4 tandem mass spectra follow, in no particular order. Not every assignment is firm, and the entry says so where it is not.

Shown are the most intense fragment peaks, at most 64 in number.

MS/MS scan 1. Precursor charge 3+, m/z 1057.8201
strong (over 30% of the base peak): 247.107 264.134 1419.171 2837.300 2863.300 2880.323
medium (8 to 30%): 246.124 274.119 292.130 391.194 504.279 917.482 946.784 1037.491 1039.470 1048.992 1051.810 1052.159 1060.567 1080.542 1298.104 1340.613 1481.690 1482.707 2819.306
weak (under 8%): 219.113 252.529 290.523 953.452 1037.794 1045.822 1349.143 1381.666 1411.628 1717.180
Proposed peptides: unknown

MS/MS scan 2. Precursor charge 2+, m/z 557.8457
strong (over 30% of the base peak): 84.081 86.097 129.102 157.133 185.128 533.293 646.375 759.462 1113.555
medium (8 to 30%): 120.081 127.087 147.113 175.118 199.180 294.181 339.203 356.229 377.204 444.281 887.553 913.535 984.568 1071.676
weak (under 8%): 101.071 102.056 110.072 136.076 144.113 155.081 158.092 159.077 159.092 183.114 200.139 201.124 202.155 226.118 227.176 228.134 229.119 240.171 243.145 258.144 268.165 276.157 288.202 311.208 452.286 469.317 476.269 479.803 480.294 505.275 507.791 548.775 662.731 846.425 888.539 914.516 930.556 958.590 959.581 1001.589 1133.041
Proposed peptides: none found

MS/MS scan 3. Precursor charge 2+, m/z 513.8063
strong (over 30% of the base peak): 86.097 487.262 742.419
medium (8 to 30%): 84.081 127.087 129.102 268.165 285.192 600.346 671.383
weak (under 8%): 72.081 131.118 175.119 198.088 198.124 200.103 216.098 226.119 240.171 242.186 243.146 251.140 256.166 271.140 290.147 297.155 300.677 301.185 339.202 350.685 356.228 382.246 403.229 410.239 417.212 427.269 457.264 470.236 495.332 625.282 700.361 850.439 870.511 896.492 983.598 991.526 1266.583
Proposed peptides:
#1 LK[Carbamyl]AALPNTR [fairly high]
Modifications: carbamylation on K2 | Monoisotopic mass: 1025.5982 Da | Mass error: -0.1 ppm | Order not fixed by the main ion series: P6-T8
Annotated peaks: [(742.42, "y7"), (86.10, "immonium L/I"), (487.26, "y4"), (671.38, "y6"), (285.19, "b2"), (268.17, "b2-NH3"), (600.35, "y5"), (896.49, "y8-NH3"), (339.20, "b3-NH3"), (175.12, "y1"), (356.23, "b3"), (470.24, "y4-NH3"), (410.24, "b4-NH3"), (198.09, "internal NT-H2O"), (457.26, "y8²⁺"), (300.68, "y5²⁺"), (256.17, "internal AAL"), (216.10, "internal NT"), (243.15, "internal K[Carbamyl]A"), (427.27, "b4")]

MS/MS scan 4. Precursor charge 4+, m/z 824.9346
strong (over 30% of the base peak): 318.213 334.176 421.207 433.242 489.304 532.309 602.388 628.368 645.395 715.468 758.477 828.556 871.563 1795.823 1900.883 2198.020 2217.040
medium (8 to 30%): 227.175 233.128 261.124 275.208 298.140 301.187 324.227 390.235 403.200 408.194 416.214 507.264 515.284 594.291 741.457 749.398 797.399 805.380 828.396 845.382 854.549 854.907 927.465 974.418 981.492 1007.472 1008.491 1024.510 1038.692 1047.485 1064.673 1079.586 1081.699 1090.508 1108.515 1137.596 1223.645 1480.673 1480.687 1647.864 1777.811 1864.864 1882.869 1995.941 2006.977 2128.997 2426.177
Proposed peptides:
#1 GYLSPYFVNKPDTM[Oxidation]AAELDSPLLLLVDK[Carbamyl]K [fairly high]
Modifications: oxidation on M14 and carbamylation on K28 | Monoisotopic mass: 3295.7050 Da | Mass error: +1.3 ppm | Taxon: Pseudomonas aeruginosa | Order not fixed by the main ion series: G1-L3, P5-F7, N9-E17, L18-D19, P21-L22, K28-K29
Annotated peaks: [(645.40, "y5"), (532.31, "y4"), (758.48, "y6"), (334.18, "b3"), (421.21, "b4"), (628.37, "y5-NH3"), (2198.02, "b20-H2O"), (871.56, "y7"), (433.24, "y3"), (318.21, "y2"), (1900.88, "b17"), (741.46, "y6-NH3"), (1882.87, "b17-H2O"), (515.28, "y4-NH3"), (2129.00, "b19"), (749.40, "internal PYFVNK"), (408.19, "internal PYF"), (927.47, "b8"), (1081.70, "y9"), (261.12, "internal PY"), (828.40, "b7"), (227.18, "internal LL"), (324.23, "internal PLL"), (1108.52, "b20²⁺"), (233.13, "internal PY-CO"), (2426.18, "b22"), (416.21, "y3-NH3"), (507.26, "internal PYFV"), (301.19, "y2-NH3"), (403.20, "b4-H2O"), (1995.94, "b18-H2O"), (1064.67, "y9-NH3")]

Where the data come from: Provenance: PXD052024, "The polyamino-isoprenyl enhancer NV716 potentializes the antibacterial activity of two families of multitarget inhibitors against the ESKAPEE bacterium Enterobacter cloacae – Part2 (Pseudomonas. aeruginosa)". Sample from Pseudomonas aeruginosa BWHPSA046. The digesting enzyme was trypsin. Mass spectrometer: Q Exactive Plus. Note that fragments of known charge are reported as if singly charged.